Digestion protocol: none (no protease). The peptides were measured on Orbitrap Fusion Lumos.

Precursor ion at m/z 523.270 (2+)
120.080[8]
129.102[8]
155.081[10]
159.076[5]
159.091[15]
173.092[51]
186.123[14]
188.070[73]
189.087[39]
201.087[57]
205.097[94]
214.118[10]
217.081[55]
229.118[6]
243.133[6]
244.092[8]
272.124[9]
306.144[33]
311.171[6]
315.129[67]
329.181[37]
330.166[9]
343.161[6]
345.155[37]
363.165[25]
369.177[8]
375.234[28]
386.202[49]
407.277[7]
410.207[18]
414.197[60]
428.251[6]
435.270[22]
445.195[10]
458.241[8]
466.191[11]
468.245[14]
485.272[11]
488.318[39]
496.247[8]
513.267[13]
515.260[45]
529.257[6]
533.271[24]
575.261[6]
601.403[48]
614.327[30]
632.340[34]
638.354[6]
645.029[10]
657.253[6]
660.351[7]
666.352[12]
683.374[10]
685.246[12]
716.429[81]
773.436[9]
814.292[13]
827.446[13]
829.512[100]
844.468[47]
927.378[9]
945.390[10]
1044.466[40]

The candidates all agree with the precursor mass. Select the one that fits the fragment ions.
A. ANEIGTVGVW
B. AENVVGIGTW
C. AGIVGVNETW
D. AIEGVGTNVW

B, namely AENVVGIGTW. Looking at matched b and y ions, we get 2 for A, 10 for B, 2 for C and 1 for D.

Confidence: 0.99
Annotation: y1 (205.097), y2 (306.144), y3 (363.165), y5 (533.271), y6 (632.340), b2 (201.087), b3 (315.129), b4 (414.197), b5 (513.267), b7 (683.374), y3-H2O (345.155), y4-H2O (458.241), y5-H2O (515.260), y6-H2O (614.327), y8-H2O (827.446), a2 (173.092), a4 (386.202), a5 (485.272), int(GT) (159.076), int(NV-CO) (186.123), int(NV) (214.118), int(EN) (244.092), int(GIGT) (329.181), int(ENV) (343.161), W immonium (159.091)
Looks chimeric with: SELDLISRL [z=2] - b2 (217.081), b3 (330.166), y3 (375.234), b4 (445.195), y4 (488.318), y5 (601.403), y6 (716.429), y7 (829.512)